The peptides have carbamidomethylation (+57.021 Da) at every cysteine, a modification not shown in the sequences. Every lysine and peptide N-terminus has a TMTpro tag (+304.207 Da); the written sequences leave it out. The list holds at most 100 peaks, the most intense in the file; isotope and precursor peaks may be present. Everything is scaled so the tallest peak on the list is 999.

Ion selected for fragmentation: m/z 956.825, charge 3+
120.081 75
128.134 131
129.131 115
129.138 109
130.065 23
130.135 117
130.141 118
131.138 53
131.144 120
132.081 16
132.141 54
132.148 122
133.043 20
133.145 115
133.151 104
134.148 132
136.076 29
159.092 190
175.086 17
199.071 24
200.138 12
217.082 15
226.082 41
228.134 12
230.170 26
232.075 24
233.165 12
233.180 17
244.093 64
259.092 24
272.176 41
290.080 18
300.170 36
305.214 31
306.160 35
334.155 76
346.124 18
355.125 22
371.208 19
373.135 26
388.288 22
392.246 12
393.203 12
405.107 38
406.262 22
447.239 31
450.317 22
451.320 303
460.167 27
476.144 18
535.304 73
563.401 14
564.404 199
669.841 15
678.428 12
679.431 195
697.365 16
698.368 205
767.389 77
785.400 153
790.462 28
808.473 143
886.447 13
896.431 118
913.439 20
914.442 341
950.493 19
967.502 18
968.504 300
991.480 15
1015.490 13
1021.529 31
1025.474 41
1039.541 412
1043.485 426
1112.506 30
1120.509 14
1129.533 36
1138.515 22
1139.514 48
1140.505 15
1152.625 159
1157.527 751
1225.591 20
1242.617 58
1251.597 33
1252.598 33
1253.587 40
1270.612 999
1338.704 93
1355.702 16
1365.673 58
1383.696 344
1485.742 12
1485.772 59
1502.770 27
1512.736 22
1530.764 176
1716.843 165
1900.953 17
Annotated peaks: y1 = 451.320, y2 = 564.404, y3 = 679.431, y4 = 808.473, y5 = 968.504, y6 = 1039.541, y7 = 1152.625, y8 = 1338.704, y9 = 1485.772, b1 = 406.262, b2 = 535.304, b3 = 698.368, b4 = 785.400, b5 = 914.442, b6 = 1043.485, b7 = 1157.527, b8 = 1270.612, b9 = 1383.696, b10 = 1530.764, b11 = 1716.843, b13 = 1900.953, y4-H2O = 790.462, y5-H2O = 950.493, y6-H2O = 1021.529, b4-H2O = 767.389, b5-H2O = 896.431, b6-H2O = 1025.474, b7-H2O = 1139.514, b8-H2O = 1252.598, b8-NH3 = 1253.587, b9-H2O = 1365.673, a5 = 886.447, a6 = 1015.490, a7 = 1129.533, a8 = 1242.617, a9 = 1355.702, a10 = 1502.770, internal SE-H2O = 199.071, internal NL-CO = 200.138, internal SE = 217.082, internal EN-H2O = 226.082, internal NL = 228.134, internal AC = 232.075, internal EN = 244.093, internal EE = 259.092, internal WL-CO = 272.176, internal CE = 290.080, internal WL = 300.170, internal FW-CO = 306.160, internal FW = 334.155, internal SEE = 346.124, internal EEN-H2O = 355.125, internal WLA = 371.208, internal EEN = 373.135, internal CED = 405.107, internal LFW = 447.239, internal SEEN = 460.167, internal ACED = 476.144, imm(F) = 120.081, imm(C(cam)) = 133.043, imm(Y) = 136.076, imm(W) = 159.092, whole tag = 305.214, reporter ion = 128.134, reporter ion = 129.131, reporter ion = 129.138, reporter ion = 130.135, reporter ion = 130.141, reporter ion = 131.138, reporter ion = 131.144, reporter ion = 132.141, reporter ion = 132.148, reporter ion = 133.145, reporter ion = 133.151, reporter ion = 134.148
Likeliest peptide: TEYSEENLLFWLACEDLK (confident)
PTMs: only the fixed ones; Molecular formula: C118[13C]14H200N24[15N]4O40S; Explained intensity: 95%; Bond coverage: 17 of 17; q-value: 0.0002; Source protein: Regulator of G-protein signaling 17 (Predicted), isoform CRA_a (Rgs17, A6KIP2); Position in protein: 104-121; Measured neutral mass: 2867.453 Da; Residues the ladder does not order: none

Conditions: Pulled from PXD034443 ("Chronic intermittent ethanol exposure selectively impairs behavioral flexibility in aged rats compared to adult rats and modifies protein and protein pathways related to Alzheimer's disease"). Species of origin: Rattus norvegicus. Recorded for this sample: material: hippocampus; time: aged (70 weeks old at start); tmt mix: ethanol gavage and water gavage rats; fraction: 24. Peptides were produced with trypsin as the protease. Data acquired on Q Exactive HF.